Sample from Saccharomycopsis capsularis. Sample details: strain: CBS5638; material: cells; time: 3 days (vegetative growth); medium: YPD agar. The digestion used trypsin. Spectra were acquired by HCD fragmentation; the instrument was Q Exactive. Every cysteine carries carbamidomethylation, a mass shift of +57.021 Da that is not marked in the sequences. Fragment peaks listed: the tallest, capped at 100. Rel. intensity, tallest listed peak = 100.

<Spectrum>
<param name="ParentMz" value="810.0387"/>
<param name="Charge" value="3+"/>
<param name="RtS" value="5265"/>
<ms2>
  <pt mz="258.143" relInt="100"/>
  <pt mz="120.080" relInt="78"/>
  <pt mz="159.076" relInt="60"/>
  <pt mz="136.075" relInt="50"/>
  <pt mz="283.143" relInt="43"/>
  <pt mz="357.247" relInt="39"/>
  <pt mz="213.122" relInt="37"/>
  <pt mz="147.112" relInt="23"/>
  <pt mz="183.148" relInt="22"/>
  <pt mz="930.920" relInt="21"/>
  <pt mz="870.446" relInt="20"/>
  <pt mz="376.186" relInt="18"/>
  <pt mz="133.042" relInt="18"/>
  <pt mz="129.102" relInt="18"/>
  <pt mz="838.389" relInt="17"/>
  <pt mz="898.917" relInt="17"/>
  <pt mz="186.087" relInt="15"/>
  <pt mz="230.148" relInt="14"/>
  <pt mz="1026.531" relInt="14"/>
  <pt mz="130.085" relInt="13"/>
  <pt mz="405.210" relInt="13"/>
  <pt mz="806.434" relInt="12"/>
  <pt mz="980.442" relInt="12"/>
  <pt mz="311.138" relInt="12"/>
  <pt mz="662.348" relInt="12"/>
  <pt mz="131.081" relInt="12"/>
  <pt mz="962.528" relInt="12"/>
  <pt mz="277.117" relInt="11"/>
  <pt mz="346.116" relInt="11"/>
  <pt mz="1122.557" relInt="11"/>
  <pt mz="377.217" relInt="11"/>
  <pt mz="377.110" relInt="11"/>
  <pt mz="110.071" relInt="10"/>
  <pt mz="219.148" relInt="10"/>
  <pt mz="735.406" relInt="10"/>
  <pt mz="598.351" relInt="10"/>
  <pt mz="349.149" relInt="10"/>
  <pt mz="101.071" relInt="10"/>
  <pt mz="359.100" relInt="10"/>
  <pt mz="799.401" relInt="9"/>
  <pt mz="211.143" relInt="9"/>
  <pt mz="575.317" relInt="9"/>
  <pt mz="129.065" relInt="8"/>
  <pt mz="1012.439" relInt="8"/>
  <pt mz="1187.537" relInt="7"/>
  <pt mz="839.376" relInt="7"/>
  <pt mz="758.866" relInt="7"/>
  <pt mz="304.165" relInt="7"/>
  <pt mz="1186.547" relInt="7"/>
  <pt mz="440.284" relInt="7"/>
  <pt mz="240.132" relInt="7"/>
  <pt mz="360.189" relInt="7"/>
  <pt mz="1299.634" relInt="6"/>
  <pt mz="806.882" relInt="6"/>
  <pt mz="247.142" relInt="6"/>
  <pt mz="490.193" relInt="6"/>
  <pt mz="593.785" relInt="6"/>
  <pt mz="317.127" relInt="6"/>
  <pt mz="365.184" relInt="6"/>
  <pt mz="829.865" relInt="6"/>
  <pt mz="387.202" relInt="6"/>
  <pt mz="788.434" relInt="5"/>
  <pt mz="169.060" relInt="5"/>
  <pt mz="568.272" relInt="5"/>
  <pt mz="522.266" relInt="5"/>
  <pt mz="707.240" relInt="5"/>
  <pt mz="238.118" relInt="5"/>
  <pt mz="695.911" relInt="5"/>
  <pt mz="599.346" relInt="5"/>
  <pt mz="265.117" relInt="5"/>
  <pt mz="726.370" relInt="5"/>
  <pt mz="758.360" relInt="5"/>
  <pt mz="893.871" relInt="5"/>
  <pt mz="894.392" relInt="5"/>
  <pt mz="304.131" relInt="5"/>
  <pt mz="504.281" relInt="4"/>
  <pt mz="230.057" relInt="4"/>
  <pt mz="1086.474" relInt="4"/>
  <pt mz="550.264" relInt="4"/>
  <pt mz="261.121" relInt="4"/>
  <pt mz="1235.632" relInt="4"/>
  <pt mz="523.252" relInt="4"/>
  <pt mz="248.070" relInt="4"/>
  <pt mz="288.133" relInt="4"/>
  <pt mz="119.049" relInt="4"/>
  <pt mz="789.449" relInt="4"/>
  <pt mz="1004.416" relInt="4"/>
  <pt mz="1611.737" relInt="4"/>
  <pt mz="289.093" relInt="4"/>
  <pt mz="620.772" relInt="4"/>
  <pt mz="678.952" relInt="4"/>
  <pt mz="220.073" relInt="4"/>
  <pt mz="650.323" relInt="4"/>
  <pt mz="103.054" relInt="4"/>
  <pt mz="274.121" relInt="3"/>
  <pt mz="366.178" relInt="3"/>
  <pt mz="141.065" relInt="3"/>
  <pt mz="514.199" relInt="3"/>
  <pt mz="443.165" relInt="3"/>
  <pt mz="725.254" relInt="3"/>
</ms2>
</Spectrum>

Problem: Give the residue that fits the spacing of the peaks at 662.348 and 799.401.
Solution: Delta = 137.053; match: histidine (H) (residue mass 137.059).

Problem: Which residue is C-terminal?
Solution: Lysine, i.e. K.

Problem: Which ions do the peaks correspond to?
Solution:
147.112,y1
357.247,y3
504.281,y4
575.317,y5
662.348,y6
799.401,y7
870.446,y8
1026.531,y10
1186.547,y11
593.785,y11^2
1299.634,y12
650.323,y12^2
758.360,y14^2
838.389,y15^2
930.920,y17^2
1012.439,y18^2
159.076,b2
258.143,b3
405.210,b4
568.272,b5
129.102,y1-18
130.085,y1-17
440.284,y4-64
598.351,y6-64
735.406,y7-64
962.528,y10-64
1122.557,y11-64
829.865,y15-17^2
898.917,y17-64^2
980.442,y18-64^2
141.065,b2-18
240.132,b3-18
387.202,b4-18
550.264,b5-18
131.081,a2
230.148,a3
377.217,a4
183.148,int(PI-28)
186.087,int(GQ)
211.143,int(PI)
219.148,int(VF-28)
220.073,int(CS-28)
230.057,int(CS-18)
247.142,int(VF)
248.070,int(CS)
274.121,int(LC)
283.143,int(FY-28)
289.093,int(QC)
304.165,int(GVF)
311.138,int(FY)
317.127,int(CGV)
346.116,int(GQC)
349.149,int(YGQ)
359.100,int(CSE-18)
377.110,int(CSE)
443.165,int(HSAM[Oxidation])
490.193,int(CSEL)
101.071,Imm-Q
110.071,Imm-H
120.080,Imm-F
133.042,Imm-C(cam)
136.075,Imm-Y
758.866,y14^2+i

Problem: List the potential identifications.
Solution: TGVFYGQCSELCGVAHSAM[Oxidation]PIK
Est. probability: 0.99